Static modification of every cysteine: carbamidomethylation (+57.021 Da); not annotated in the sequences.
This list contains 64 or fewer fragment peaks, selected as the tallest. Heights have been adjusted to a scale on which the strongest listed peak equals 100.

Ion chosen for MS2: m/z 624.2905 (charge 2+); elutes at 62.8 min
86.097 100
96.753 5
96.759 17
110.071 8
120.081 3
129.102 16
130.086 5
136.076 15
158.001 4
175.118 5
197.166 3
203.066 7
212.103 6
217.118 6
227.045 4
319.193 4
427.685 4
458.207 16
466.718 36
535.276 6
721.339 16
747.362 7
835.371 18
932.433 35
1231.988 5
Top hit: SDLPNADSETAK
Estimated confidence: 0.99
Precursor mass error: -1.0 ppm
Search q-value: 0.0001
Protein: Uncharacterized protein (TRIADDRAFT_25019, B3RXU7)
Location: 186-197
Residues the ladder does not order: S1-D2, A6-D7, S8-E9, T10-K12
Matched peaks: 86.097 is Imm-L/I, 466.718 is y9 2+, 932.433 is y9, 835.371 is y8, 721.339 is y7, 129.102 is y1-H2O, 458.207 is y9-NH3 2+, 203.066 is b2, 212.103 is PN internal, 535.276 is y5, 130.086 is y1-NH3, 319.193 is y3

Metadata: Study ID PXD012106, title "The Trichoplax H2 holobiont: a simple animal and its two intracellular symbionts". Sample origin: Trichoplax sp. H2. Recorded for this sample: material: whole animals. The proteins were cleaved with trypsin. Spectra were acquired by HCD fragmentation; the instrument was Q Exactive.